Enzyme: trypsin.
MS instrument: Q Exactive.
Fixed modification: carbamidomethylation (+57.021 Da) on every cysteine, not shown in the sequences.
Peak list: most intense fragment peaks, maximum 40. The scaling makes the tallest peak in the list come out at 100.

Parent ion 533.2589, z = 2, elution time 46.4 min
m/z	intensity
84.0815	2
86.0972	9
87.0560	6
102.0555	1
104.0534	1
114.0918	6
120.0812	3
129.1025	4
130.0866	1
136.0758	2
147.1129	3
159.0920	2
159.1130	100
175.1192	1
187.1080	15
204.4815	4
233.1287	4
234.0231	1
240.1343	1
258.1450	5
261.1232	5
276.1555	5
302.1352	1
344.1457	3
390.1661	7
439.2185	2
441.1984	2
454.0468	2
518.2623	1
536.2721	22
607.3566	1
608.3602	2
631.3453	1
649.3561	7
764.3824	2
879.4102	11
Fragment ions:
147.11: y1 +K
276.16: y2 +E
439.22: y3 +Y
536.27: y4 +P
649.36: y5 +L
764.38: y6 +D
879.41: y7 +D
187.11: b2 +SV
302.14: b3 +D
129.10: y1-H2O
130.09: y1-NH3
258.15: y2-H2O
518.26: y4-H2O
631.35: y5-H2O
159.11: a2
233.13: int PY-CO
261.12: int PY
344.15: int DDL
390.17: int PYE
441.20: int DDLP
84.08: immonium K-NH3
86.10: immonium L/I
102.06: immonium E
136.08: immonium Y
Best candidate: SVDDLPYEK
Certainty: 99%
Not ruled out: nothing close
Modified residues: none; Calculated mass: 1064.5026 Da; Precursor error: +0.6 ppm; Matched intensity: 88%; Bonds covered: 7 of 8; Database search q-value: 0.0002; Measured neutral mass: 1064.503 Da; Order not fixed by the main ion series: S1-V2